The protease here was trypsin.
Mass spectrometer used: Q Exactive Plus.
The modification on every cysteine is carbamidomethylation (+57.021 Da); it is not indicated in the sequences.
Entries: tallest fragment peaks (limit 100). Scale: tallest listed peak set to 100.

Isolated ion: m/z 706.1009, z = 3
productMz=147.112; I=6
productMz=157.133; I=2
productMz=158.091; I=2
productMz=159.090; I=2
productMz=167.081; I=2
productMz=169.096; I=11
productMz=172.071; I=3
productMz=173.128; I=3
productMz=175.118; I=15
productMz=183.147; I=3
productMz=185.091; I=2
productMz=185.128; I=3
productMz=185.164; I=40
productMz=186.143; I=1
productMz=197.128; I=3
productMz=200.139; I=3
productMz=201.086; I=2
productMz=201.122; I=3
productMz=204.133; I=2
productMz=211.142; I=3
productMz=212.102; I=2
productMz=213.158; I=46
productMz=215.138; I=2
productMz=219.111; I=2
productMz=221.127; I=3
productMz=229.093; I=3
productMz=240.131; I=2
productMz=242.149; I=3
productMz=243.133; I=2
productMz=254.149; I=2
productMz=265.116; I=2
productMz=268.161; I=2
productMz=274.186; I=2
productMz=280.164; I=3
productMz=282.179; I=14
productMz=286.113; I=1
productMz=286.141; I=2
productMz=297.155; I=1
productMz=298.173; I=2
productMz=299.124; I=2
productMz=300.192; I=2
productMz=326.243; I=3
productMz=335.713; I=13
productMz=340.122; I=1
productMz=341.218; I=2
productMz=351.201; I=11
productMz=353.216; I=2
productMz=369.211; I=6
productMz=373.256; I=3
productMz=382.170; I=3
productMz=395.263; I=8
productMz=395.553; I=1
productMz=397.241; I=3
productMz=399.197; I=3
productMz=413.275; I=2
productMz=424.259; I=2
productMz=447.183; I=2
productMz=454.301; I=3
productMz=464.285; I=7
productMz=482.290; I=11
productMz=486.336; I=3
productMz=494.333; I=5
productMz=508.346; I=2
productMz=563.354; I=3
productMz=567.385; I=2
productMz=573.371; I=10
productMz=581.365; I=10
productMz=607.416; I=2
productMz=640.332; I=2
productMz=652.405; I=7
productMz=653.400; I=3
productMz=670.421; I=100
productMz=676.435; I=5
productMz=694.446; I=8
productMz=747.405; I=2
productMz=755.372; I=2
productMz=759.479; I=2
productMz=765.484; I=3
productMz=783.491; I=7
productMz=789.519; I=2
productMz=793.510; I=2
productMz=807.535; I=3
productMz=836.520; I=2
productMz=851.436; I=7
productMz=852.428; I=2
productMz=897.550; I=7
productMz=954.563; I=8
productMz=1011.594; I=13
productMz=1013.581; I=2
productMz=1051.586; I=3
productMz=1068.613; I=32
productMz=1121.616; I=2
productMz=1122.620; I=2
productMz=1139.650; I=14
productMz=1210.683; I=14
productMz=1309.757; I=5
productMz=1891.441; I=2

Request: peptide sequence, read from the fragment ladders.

Precursor m/z 706.1009 at 3+ works out to 2115.281 Da neutral mass.

y series | from C-terminus | start H2O + H+ (19.018):
y1 175.118: +156.100 = R
y2 274.186: +99.068 = V
y3 373.256: +99.070 = V
y4 486.336: +113.080 = L/I
y5 573.371: +87.035 = S
y6 670.421: +97.050 = P
y8 897.550: +227.129 = a gap (could be A + R, or L/I + N, or Q + V, in either order)
y9 954.563: +57.013 = G
y10 1011.594: +57.031 = G
y11 1068.613: +57.019 = G
y12 1139.650: +71.037 = A
y13 1210.683: +71.033 = A
y14 1309.757: +99.074 = V
Last y -> MH+ (whole peptide): 806.53 = an unassigned stretch

For the b series, read from the N-terminus and start from a proton (1.007):
b2 213.158: +212.151 = a gap (could be L/I + V, in either order)
b3 326.243: +113.085 = L/I
b5 494.333: +168.090 = a gap (could be A + P, in either order)
b6 607.416: +113.083 = L/I
b7 694.446: +87.030 = S
b8 807.535: +113.089 = L/I

Result: (212.151 Da)L(168.090 Da)LSLVAAGGG(227.129 Da)PSLVVR, incomplete where a mass is shown. L stands for leucine or isoleucine, which have the same mass.

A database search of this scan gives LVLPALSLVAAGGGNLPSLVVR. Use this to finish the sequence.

212.151: LV, 212.152 by calculation
168.090: PA, 168.090 by calculation
227.129: NL, 227.127 by calculation
Whole peptide: calculated 2115.278 Da, measured 2115.281.

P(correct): 0.99
Marked peaks: 157.133 [internal AL-CO], 158.091 [y1-NH3+], 167.081 [internal PS-H2O], 169.096 [internal PA], 172.071 [internal GN], 173.128 [internal LS-CO], 175.118 [y1+], 183.147 [internal LP-CO], 185.091 [internal PS], 185.128 [internal AL], 185.164 [a2+], 201.122 [internal LS], 211.142 [internal LP], 213.158 [b2+], 229.093 [internal GGN], 242.149 [internal VAA], 274.186 [y2+], 280.164 [internal LPS-H2O], 282.179 [internal LPA], 286.113 [internal GGGN], 298.173 [internal LPS], 300.192 [internal SLV], 326.243 [b3+], 335.713 [y6++], 369.211 [internal PALS], 373.256 [y3+], 395.263 [internal LPAL], 397.241 [internal PSLV], 413.275 [internal LSLV], 486.336 [y4+], 494.333 [b5+], 573.371 [y5+], 581.365 [internal PALSLV], 607.416 [b6+], 652.405 [y6-H2O+], 653.400 [y6-NH3+], 670.421 [y6+], 676.435 [b7-H2O+], 694.446 [b7+], 765.484 [y7-H2O+], 789.519 [b8-H2O+], 807.535 [b8+], 897.550 [y8+], 954.563 [y9+], 1011.594 [y10+], 1051.586 [y11-NH3+], 1068.613 [y11+], 1122.620 [y12-NH3+], 1139.650 [y12+], 1210.683 [y13+], 1309.757 [y14+]